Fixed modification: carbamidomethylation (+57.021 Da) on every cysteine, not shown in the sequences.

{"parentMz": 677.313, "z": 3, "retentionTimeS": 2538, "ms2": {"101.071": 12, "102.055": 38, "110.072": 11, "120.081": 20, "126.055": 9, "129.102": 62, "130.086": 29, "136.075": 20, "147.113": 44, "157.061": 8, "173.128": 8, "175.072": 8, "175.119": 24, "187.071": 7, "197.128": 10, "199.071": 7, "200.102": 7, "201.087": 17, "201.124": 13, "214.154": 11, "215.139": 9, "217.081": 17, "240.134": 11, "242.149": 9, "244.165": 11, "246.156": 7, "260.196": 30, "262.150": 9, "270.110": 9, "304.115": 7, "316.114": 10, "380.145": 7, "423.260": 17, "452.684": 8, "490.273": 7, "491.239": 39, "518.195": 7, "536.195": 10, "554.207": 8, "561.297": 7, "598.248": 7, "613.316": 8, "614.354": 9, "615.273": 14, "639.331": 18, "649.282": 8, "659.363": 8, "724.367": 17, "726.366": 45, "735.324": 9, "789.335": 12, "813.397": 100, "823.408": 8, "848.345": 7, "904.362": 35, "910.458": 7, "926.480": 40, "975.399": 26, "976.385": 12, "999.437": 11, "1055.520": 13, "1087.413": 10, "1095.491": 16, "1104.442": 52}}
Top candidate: KDNQESSDAELSSSEYIK (99%)
PTMs: none; Molecular formula: C83H132N22O37; Intensity explained: 68%; Precursor neutral mass: 2028.917 Da; Residues the ladder does not order: K1-E5, S14-E15
Annotated peaks: 147.113 y1 +K, 260.196 y2 +I, 423.260 y3 +Y, 639.331 y5 +SE, 726.366 y6 +S, 813.397 y7 +S, 926.480 y8 +L, 1055.520 y9 +E, 615.273 b5, 789.335 b7 +SS, 904.362 b8 +D, 452.684 b8^2, 975.399 b9 +A, 1104.442 b10 +E, 129.102 y1-H2O, 130.086 y1-NH3, 598.248 b5-NH3, 1087.413 b10-NH3, 157.061 SS-H2O internal, 173.128 LS-CO internal, 175.072 SS internal, 187.071 DA internal, 199.071 ES-H2O internal, 201.087 AE internal, 201.124 LS internal, 217.081 ES internal, 304.115 ESS internal, 316.114 DAE internal, 380.145 SEY internal, 101.071 immonium Q, 102.055 immonium E, 136.075 immonium Y

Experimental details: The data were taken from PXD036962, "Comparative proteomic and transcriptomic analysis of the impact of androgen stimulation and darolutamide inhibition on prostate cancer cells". The biological material was derived from Homo sapiens. Recorded for this sample: strain: VCaP; material: prostate cancer cell line. Proteins were digested with trypsin. Instrument = Q Exactive Plus; fragmentation = HCD.